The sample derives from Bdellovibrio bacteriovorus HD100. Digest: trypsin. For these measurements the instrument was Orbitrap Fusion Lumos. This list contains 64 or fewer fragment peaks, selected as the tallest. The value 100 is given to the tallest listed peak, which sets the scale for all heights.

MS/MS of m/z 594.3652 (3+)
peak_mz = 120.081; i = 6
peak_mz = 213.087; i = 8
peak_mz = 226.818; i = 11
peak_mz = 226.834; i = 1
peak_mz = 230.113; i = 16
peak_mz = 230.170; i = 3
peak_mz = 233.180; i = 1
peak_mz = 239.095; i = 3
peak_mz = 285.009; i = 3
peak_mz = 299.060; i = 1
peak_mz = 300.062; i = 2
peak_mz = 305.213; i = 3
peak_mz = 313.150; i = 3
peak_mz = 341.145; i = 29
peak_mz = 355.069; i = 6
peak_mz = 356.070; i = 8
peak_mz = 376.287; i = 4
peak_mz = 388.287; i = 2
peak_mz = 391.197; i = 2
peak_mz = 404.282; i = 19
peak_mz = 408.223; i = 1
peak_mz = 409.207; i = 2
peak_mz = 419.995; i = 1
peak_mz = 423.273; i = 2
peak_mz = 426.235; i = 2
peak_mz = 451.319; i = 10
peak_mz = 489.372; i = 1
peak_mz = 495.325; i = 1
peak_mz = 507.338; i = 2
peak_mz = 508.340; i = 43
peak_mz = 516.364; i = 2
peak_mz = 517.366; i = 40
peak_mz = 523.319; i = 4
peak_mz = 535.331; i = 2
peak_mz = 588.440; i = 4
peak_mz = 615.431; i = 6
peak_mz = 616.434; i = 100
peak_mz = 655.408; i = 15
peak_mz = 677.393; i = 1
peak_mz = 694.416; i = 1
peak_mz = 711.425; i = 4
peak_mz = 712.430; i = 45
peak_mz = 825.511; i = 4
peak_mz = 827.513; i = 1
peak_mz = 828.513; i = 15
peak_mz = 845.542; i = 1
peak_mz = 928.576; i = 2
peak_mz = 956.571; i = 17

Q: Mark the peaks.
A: 451.319 y1; 508.340 y2; 655.408 y3; 712.430 y4; 825.511 y5; 404.282 b1; 517.366 b2; 616.434 b3; 828.513 b5; 956.571 b6; 694.416 y4-H2O; 376.287 a1; 489.372 a2; 588.440 a3; 928.576 a6; 213.087 internal PD; 341.145 internal PDQ; 120.081 imm(F); 305.213 whole tag

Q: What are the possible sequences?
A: (tmtpro)-VIVPDQIGFGK(tmtpro)
Certainty: secure

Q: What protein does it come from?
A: Probable hydrolytic enzyme (Bd0873, Q6MPI1), residues 103 to 113.

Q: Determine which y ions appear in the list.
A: y1, y2, y3, y4 and y5.

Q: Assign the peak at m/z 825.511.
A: The signal at m/z 825.511 is annotated y5: the last 5 residues (IGFGK), charge 1+.